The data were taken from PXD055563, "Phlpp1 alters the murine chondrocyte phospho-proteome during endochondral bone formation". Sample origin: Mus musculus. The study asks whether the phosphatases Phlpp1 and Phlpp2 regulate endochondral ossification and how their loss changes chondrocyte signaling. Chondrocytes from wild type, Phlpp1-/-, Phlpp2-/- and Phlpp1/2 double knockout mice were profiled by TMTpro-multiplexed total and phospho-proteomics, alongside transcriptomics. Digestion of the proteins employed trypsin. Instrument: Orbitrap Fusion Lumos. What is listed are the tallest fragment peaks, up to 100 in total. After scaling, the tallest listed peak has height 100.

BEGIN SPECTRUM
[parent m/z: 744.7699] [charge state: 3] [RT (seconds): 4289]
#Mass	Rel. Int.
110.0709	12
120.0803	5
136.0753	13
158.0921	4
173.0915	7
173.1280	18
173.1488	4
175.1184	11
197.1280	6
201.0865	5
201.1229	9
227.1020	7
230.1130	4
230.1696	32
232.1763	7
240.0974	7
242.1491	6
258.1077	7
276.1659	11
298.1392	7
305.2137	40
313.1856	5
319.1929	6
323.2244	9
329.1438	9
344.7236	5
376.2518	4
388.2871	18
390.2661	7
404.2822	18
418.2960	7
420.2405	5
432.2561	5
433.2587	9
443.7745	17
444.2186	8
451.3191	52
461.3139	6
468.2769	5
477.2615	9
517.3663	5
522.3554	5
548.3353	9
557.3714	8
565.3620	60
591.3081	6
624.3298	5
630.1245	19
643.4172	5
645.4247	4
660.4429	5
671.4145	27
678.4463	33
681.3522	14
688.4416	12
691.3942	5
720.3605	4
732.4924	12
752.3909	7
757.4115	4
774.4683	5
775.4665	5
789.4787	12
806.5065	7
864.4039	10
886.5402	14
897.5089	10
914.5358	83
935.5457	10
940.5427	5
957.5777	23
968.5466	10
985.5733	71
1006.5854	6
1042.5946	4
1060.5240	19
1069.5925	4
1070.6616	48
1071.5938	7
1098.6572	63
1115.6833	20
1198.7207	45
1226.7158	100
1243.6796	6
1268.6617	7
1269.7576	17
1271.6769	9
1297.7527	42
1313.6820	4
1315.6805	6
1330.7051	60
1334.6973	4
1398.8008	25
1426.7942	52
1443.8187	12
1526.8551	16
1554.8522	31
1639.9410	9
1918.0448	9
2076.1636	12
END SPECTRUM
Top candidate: (+304.21)-RLNPEALQAEQLNK(+304.21) (0.99)
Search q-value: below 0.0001
From protein: Zinc finger transcription factor Trps1 (Trps1, Q925H1)
Protein positions: 952-965
Measured neutral mass: 2231.288 Da
Residues the ladder does not order: L2-N3, P4-E5
Matched peaks:
- b8, 1226.72
- b5, 914.54
- b6, 985.57
- b7, 1098.66
- y2, 565.36
- b10, 1426.79
- y1, 451.32
- a7, 1070.66
- a8, 1198.72
- b9, 1297.75
- whole tag, 305.21
- y3, 678.45
- b11, 1554.85
- b3-NH3, 671.41
- a10, 1398.80
- a6, 957.58
- a9, 1269.76
- y11-H2O, 1526.86
- a5, 886.54
- y4-NH3, 789.48
- b3, 688.44
- b6-NH3, 968.55
- b5-NH3, 897.51
- y5, 935.55
- y2-NH3, 548.34
- QAE internal, 329.14
- b2-NH3, 557.37
- EQ internal, 258.11
- y4, 806.51
- EA-CO internal, 173.09
- EQ-H2O internal, 240.10
- PEA internal, 298.14
- PE internal, 227.10
- b1, 461.31
- y6, 1006.59
- LQ internal, 242.15
- b3++, 344.72
- ALQ internal, 313.19
- EA internal, 201.09
- y5++, 468.28
- a3, 660.44
- EQ-CO internal, 230.11